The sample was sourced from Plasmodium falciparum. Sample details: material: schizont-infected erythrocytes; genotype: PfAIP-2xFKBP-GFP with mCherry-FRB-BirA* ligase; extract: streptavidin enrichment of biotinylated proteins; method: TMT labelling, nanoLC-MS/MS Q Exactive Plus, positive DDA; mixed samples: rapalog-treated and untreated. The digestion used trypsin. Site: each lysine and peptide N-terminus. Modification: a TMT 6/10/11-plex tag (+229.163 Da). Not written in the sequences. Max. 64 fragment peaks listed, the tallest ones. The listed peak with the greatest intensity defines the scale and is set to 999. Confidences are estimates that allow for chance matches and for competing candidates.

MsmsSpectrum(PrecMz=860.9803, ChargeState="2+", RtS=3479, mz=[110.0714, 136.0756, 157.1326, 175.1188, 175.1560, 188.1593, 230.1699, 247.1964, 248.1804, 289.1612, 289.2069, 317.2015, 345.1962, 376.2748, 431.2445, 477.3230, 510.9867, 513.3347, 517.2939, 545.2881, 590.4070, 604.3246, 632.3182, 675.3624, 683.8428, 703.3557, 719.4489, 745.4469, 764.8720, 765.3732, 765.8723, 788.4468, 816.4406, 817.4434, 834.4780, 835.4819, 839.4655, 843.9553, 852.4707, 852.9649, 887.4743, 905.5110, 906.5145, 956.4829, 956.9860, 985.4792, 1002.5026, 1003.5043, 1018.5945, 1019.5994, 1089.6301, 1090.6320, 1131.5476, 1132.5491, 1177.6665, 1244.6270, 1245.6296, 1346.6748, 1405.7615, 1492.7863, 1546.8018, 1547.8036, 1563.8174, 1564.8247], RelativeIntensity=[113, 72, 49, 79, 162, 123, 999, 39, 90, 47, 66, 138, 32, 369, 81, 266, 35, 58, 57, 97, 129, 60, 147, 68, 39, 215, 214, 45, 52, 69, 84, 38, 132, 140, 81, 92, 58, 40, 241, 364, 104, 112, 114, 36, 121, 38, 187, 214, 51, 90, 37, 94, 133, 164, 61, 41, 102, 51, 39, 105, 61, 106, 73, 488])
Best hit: SNNSALADQ(+0.98)ITK
Posterior probability: 0.99
PTMs: deamidation on Q9; Formula: C67[13C]8H127N17[15N]2O26; Error: +3.0 ppm; Intensity explained: 65%; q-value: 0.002
Fragment matches:
230.1699	intact tag
289.2069	a1
317.2015	b1
376.2748	y1
431.2445	b2
477.3230	y2
517.2939	a3
545.2881	b3
590.4070	y3
604.3246	a4
632.3182	b4
675.3624	a5
703.3557	b5
719.4489	y4
788.4468	a6
816.4406	b6
817.4434	y5-NH3
834.4780	y5
852.4707	precursor-NH3^2
852.9649	precursor-NH3^2+i
887.4743	b7
905.5110	y6
906.5145	y6+i
985.4792	b8-NH3
1002.5026	b8
1003.5043	b8+i
1018.5945	y7
1089.6301	y8
1131.5476	b9
1132.5491	b9+i
1244.6270	b10